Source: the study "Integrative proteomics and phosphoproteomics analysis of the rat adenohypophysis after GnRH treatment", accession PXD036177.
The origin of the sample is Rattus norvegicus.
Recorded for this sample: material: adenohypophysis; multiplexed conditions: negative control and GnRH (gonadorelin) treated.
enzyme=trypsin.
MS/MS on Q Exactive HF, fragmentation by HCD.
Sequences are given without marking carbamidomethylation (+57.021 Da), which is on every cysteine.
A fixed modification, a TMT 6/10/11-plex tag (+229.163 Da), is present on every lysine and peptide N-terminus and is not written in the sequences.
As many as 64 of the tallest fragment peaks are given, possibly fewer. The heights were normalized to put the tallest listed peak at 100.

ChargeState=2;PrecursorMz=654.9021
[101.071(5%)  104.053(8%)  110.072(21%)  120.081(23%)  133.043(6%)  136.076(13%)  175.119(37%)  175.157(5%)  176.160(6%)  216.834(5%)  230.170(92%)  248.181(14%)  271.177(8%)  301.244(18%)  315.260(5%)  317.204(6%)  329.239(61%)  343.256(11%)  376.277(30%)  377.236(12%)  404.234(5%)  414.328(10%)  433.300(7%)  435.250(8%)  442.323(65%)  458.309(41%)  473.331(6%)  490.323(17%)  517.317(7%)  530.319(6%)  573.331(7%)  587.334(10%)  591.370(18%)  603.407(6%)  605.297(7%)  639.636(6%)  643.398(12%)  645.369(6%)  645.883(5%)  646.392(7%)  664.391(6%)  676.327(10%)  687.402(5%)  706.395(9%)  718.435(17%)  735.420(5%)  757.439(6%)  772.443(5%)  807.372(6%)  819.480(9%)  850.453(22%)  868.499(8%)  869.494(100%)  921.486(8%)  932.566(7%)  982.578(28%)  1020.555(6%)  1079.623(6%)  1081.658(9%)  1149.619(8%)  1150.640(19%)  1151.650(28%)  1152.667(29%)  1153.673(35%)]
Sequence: FIIDNTK
Chance of being right: 45%
Also possible: FLLDTNK (15%)
Measured neutral mass: 1307.790 Da
Fragment matches (top candidate): {"230.170": "intact tag", "376.277": "y1", "120.081": "imm(F)", "591.370": "y3", "718.435": "b4", "490.323": "b2", "377.236": "b1", "706.395": "y4", "819.480": "y5", "932.566": "y6", "646.392": "precursor-NH3^2", "603.407": "b3"}